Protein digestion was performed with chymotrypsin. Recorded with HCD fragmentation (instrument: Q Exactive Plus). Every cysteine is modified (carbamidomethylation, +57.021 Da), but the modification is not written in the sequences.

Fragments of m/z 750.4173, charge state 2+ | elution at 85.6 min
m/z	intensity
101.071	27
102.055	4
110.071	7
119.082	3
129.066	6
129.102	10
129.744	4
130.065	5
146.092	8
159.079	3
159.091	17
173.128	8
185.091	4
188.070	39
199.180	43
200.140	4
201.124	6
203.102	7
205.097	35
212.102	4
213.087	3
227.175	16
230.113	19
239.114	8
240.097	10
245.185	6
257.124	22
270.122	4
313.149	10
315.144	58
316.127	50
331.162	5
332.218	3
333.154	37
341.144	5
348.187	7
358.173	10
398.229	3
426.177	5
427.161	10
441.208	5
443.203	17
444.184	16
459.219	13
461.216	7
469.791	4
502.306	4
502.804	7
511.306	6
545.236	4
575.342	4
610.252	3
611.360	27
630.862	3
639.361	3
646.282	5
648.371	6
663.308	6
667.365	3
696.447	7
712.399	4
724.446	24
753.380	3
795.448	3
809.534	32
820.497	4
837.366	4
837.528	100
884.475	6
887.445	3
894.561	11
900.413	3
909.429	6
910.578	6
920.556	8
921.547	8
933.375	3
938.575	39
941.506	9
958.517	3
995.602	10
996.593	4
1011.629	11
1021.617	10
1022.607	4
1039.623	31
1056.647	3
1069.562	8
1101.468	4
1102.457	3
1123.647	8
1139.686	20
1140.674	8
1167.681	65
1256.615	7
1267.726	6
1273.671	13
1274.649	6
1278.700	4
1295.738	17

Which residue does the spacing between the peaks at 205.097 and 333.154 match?
The gap equals 128.057 and corresponds to glutamine (Q), which has a residue mass of 128.059.

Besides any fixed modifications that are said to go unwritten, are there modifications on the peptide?
No.

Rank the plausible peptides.
1) LINNRLITTQQW (very strong, 99%)

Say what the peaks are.
101.071 -> Q immonium, 159.091 -> W immonium, 185.091 -> internal-TT-H2O, 199.180 -> a2, 203.102 -> internal-TT, 205.097 -> y1, 212.102 -> internal-TQ-H2O, 227.175 -> b2, 230.113 -> internal-TQ, 257.124 -> internal-QQ, 313.149 -> internal-TTQ-H2O, 315.144 -> y2-H2O, 316.127 -> y2-NH3, 331.162 -> internal-TTQ, 333.154 -> y2, 358.173 -> internal-TQQ, 443.203 -> y3-H2O, 444.184 -> y3-NH3, 459.219 -> internal-TTQQ, 461.216 -> y3, 469.791 -> b8 2+, 511.306 -> b9-H2O 2+, 545.236 -> y4-NH3, 575.342 -> b10-H2O 2+, 611.360 -> b5, 646.282 -> y5-NH3, 648.371 -> b11 2+, 663.308 -> y5, 696.447 -> a6, 724.446 -> b6, 809.534 -> a7, 820.497 -> b7-NH3, 837.528 -> b7, 910.578 -> a8, 921.547 -> b8-NH3, 938.575 -> b8, 1011.629 -> a9, 1021.617 -> b9-H2O, 1039.623 -> b9, 1139.686 -> a10, 1167.681 -> b10, 1273.671 -> y10, 1295.738 -> b11

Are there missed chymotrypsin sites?
2, on the C-terminal side of L1 and L6.

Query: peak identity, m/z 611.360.
That's b5 at m/z 611.360, in other words the first 5 residues (LINNR), charge 1+.

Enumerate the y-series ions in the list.
y1, y2, y3, y5 and y10.

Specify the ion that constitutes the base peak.
Ion: b7. m/z: 837.528. Corresponds to the first 7 residues (LINNRLI), charge 1+.